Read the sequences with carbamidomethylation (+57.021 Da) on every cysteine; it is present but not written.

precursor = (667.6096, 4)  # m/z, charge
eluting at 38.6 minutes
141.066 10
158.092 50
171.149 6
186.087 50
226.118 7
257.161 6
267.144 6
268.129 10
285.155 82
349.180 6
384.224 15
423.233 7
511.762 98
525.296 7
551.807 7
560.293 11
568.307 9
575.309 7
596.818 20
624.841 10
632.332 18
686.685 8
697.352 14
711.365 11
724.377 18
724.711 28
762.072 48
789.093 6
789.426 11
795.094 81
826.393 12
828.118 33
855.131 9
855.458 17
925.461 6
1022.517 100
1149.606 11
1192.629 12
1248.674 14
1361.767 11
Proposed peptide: NAVVILRYGPYSAAGLPVEHHTFR
Confidence in the match: 0.99
Elemental formula: C123H187N35O32
Error: +0.4 ppm
Share of listed intensity explained: 85%
Bonds covered: 15 of 23
Neutral mass: 2666.409 Da
Ions assigned:
1022.52  y8+
511.76  y8++
285.16  b3+
795.09  y21+++
186.09  b2+
158.09  a2+
762.07  y20+++
828.12  y22+++
724.71  y19+++ 13C
596.82  y10++
724.38  y19+++
632.33  y11++
384.22  b4+
697.35  y5+
826.39  y6+
1192.63  y10+
560.29  y4+
711.37  y13++
268.13  b3-NH3+
568.31  y9++
686.69  y18+++
423.23  y3+
257.16  a3+
267.14  b3-H2O+
925.46  y7+
349.18  y5++

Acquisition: Sample conditions: run type: standard. Fragmentation was carried out by HCD. Origin: chemical peptide synthesis.